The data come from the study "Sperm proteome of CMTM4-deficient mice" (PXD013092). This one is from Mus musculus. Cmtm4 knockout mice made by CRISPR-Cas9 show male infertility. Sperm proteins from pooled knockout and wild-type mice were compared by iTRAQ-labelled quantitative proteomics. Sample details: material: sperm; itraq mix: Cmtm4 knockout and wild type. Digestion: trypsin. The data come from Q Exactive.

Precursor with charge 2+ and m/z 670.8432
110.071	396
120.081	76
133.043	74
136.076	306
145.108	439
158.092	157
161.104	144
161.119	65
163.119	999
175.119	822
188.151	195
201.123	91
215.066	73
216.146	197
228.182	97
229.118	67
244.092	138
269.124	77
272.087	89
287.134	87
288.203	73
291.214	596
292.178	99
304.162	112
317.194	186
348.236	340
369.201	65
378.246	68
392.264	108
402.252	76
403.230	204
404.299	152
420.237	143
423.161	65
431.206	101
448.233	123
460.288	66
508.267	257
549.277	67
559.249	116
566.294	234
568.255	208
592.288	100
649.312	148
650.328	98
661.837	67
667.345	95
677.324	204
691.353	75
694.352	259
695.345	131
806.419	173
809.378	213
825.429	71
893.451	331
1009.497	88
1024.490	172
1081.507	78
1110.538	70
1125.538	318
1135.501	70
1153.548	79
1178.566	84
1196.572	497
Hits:
- [+144.1021]-ATMSGVTTC[+57.0215]LR	99%
PTMs: an iTRAQ 4-plex tag on the N-terminus and carbamidomethylation on C9
Chemical formula: C51[13C]3H97N16[15N]O18S2
Intensity explained: 34%
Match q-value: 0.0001
Precursor neutral mass: 1339.672 Da
Ion assignments:
133.04,immonium C(cam)
145.11,whole tag
158.09,y1-NH3
175.12,y1
188.15,a1
216.15,b1
288.20,y2
317.19,b2
420.24,a3
431.21,y3-NH3
448.23,b3
549.28,y4
592.29,b5
650.33,y5
661.84,precursor-H2O^2
691.35,b6
806.42,y7
893.45,b8
1024.49,y9
1125.54,y10